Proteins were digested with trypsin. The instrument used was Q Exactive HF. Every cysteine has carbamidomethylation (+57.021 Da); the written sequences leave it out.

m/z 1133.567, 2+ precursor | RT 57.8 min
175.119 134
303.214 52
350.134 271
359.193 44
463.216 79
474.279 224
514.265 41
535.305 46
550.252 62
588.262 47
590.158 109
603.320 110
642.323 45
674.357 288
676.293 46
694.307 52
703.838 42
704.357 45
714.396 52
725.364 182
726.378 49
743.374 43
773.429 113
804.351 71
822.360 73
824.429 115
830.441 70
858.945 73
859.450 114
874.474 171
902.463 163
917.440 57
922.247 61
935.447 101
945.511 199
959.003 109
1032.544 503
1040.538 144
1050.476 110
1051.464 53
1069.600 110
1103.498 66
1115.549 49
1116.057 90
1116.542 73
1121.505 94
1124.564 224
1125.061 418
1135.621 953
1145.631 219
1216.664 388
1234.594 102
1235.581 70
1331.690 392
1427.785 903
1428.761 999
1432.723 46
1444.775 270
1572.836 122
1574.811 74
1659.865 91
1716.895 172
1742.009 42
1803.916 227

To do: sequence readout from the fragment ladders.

A precursor at m/z 1133.567 with charge 2+ means a neutral mass of 2265.119 Da.

y series | from C-terminus | start H2O + H+ (19.018):
y1 175.119: +156.101 = R
y2 303.214: +128.095 = K
y4 474.279: +171.065 = a gap that may be G + N (this step gives no order)
y5 603.320: +129.041 = E
y6 674.357: +71.037 = A
y7 773.429: +99.072 = V
y8 874.474: +101.045 = T
y9 945.511: +71.037 = A
y10 1032.544: +87.033 = S
y11 1145.631: +113.087 = L/I
y12 1216.664: +71.033 = A
y13 1331.690: +115.026 = D
y14 1444.775: +113.085 = L/I
y15 1572.836: +128.061 = Q
y16 1659.865: +87.029 = S
y17 1716.895: +57.030 = G
y18 1803.916: +87.021 = S
Last y ion to MH+: 462.21 = an unresolved gap

Take a proton (1.007) as the start and read the b series from the N-terminus:
b ion 350.134: +349.127 = a gap that may be W + Y (this step gives no order)
b ion 463.216: +113.082 = L/I
b ion 550.252: +87.036 = S
b ion 694.307: +144.055 = a gap that may be G + S (this step gives no order)
b ion 822.360: +128.053 = Q
b ion 935.447: +113.087 = L/I
b ion 1050.476: +115.029 = D
b ion 1121.505: +71.029 = A
b ion 1234.594: +113.089 = L/I

So far the sequence reads <349.127>LSGSQLDALSATVAE<171.065>KR, with masses in place of the unread parts. L stands for leucine or isoleucine, which have the same mass.

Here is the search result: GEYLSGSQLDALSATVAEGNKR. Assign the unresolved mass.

349.127: GEY, 349.127 by calculation
171.065: GN, 171.064 by calculation
Its calculated mass is 2265.124 Da, and the precursor gives 2265.119.

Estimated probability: 0.99
What each peak is:
* 175.119 = y1+
* 303.214 = y2+
* 350.134 = b3+
* 359.193 = int SATV
* 463.216 = b4+
* 474.279 = y4+
* 550.252 = b5+
* 603.320 = y5+
* 674.357 = y6+
* 676.293 = b7-H2O+
* 694.307 = b7+
* 773.429 = y7+
* 804.351 = b8-H2O+
* 822.360 = b8+
* 830.441 = y16++
* 858.945 = y17++
* 859.450 = y17++ M+1
* 874.474 = y8+
* 902.463 = y18++
* 917.440 = b9-H2O+
* 935.447 = b9+
* 945.511 = y9+
* 959.003 = y19++
* 1032.544 = y10+
* 1040.538 = y20++
* 1050.476 = b10+
* 1103.498 = b11-H2O+
* 1121.505 = b11+
* 1124.564 = prec-H2O++
* 1125.061 = prec-NH3++
* 1145.631 = y11+
* 1216.664 = y12+
* 1234.594 = b12+
* 1331.690 = y13+
* 1444.775 = y14+
* 1572.836 = y15+
* 1659.865 = y16+
* 1716.895 = y17+
* 1803.916 = y18+